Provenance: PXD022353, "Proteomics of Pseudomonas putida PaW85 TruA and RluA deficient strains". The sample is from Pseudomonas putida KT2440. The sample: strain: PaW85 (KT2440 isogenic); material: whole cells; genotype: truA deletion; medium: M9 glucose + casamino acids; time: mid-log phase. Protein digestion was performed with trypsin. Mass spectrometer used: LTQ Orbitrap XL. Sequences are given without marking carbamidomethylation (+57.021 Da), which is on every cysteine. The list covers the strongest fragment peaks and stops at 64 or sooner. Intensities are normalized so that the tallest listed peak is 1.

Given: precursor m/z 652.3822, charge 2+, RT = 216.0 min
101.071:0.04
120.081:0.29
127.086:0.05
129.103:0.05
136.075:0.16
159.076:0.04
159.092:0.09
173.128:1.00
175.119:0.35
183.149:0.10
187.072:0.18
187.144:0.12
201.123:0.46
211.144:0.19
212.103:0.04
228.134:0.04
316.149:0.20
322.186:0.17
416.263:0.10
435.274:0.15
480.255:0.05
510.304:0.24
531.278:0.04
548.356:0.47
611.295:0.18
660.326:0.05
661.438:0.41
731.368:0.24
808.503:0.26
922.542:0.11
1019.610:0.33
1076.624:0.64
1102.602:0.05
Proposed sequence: GAVGPNFIIIFR
Match confidence: confident, 99%
Modified residues: none
Formula: C63H98N16O14
Error: +3.8 ppm
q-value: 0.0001
From protein: 2,4-dienoyl-CoA reductase (fadH, Q88LC7)
Residues whose order the peaks leave open: G1-V3
Labelled peaks:
175.119 → y1
322.186 → y2
435.274 → y3
548.356 → y4
661.438 → y5
808.503 → y6
922.542 → y7
1019.610 → y8
510.304 → y8²⁺
1076.624 → y9
228.134 → b3
101.071 → a2
212.103 → internal-PN
120.081 → imm. F